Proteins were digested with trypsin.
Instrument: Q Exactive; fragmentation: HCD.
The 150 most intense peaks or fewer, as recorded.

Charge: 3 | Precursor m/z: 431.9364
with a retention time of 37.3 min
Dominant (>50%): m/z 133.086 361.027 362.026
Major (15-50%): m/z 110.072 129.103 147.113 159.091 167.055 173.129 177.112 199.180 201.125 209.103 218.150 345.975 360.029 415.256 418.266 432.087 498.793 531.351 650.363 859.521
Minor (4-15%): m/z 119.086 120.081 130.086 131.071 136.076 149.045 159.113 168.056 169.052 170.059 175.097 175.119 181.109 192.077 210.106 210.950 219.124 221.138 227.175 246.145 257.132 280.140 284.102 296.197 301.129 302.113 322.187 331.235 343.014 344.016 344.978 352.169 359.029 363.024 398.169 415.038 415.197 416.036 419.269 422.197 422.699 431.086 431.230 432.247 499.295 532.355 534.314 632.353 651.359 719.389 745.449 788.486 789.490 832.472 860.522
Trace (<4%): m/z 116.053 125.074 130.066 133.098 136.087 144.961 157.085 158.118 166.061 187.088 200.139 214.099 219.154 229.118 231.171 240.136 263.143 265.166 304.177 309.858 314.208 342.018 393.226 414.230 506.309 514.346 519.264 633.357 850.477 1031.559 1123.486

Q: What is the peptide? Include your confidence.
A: LIAHAGSILSLAK (0.99)

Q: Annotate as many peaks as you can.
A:
199.180 → a2
418.266 → y4
218.150 → y2
129.103 → y1-H2O
110.072 → immonium H
859.521 → y9
201.125 → y2-NH3
498.793 → y10(2+)
147.113 → y1
650.363 → b7
531.351 → y5
632.353 → b7-H2O
788.486 → y8
130.086 → y1-NH3
499.295 → y10(2+) M+1
280.140 → internal-AHA
331.235 → y3
322.187 → internal-IAH
860.522 → y9 M+1
534.314 → y11(2+)
227.175 → b2
789.490 → y8 M+1
419.269 → y4 M+1
532.355 → y5 M+1
200.139 → y2-H2O
506.309 → b5
393.226 → internal-IAHA
314.208 → y3-NH3
219.154 → y2 M+1
633.357 → b7-H2O M+1

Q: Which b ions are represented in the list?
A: b2, b5 and b7.

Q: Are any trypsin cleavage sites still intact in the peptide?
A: None.

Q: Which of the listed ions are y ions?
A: y1, y2, y3, y4, y5, y8, y9, y10 and y11.

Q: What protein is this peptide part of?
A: Nucleolar protein 58 (BJF96_g482, A0A2J8EIN3), residues 301 to 313.